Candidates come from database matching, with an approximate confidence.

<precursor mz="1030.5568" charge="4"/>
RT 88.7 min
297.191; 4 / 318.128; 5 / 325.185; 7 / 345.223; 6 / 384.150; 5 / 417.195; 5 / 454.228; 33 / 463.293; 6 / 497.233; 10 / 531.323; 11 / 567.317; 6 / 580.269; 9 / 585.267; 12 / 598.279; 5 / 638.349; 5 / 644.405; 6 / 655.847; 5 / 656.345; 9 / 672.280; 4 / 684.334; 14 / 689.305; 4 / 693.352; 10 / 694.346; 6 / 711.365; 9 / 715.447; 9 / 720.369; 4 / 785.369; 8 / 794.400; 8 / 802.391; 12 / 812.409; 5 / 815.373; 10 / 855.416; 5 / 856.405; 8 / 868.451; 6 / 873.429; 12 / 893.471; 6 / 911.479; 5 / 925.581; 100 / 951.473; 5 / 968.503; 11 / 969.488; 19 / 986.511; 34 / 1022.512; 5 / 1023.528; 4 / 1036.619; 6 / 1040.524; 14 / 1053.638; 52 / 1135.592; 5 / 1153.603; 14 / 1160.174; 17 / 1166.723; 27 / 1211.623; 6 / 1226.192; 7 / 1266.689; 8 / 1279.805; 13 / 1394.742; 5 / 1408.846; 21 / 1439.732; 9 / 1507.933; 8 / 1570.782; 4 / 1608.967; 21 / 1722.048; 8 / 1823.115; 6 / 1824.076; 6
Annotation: 345.223: y3 +GLR; 531.323: y5 +SV; 644.405: y6 +L; 715.447: y7 +A; 925.581: y9 +PI; 463.293: y9 2+; 1053.638: y10 +Q; 1166.723: y11 +I; 1279.805: y12 +L; 1408.846: y13 +E; 1608.967: y15 +TV; 1722.048: y16 +I; 1160.174: y22 2+; 318.128: b3 +TTD; 417.195: b4 +V; 689.305: b7 +TGN; 802.391: b8 +I; 873.429: b9 +A; 986.511: b10 +L; 1211.623: b13 +PAG; 1439.732: b15 +VE; 1570.782: b16 +M; 1036.619: y10-NH3; 672.280: b7-NH3; 785.369: b8-NH3; 855.416: b9-H2O; 856.405: b9-NH3; 968.503: b10-H2O; 969.488: b10-NH3; 325.185: PAGV internal; 384.150: PGDN internal; 454.228: PAGVE internal; 497.233: PGDNL internal; 585.267: PAGVEM internal; 598.279: PGDNLT internal
Putative peptide: TTDVTGNIALPAGVEMVMPGDNLTITVELIQPIALSVGLR
Assignment confidence: 99%
Modified residues: none
Theoretical neutral mass: 4118.2007 Da
Precursor mass error: -0.6 ppm
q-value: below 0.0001
Residues whose order the peaks leave open: T1-D3, T5-N7, P11-G13, V14-E15, V17-M18, P19-T24, T26-V27, P32-I33, S36-V37, G38-R40

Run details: This one is from Maribacter sp. MAR_2009_72. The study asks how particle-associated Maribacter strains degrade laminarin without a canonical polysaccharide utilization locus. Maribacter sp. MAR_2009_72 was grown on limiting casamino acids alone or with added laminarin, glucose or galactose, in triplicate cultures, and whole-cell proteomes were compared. Cells pelleted, bead-beating lysis, short SDS-PAGE run, in-gel trypsin digestion, C18 desalting; EASY-nLC 1200 with self-packed C18 column, 85 min gradient, Q Exactive HF data-dependent top 15 acquisition, label-free quantification. The digestion used trypsin. The instrument in this experiment was Q Exactive HF; ions were fragmented by HCD.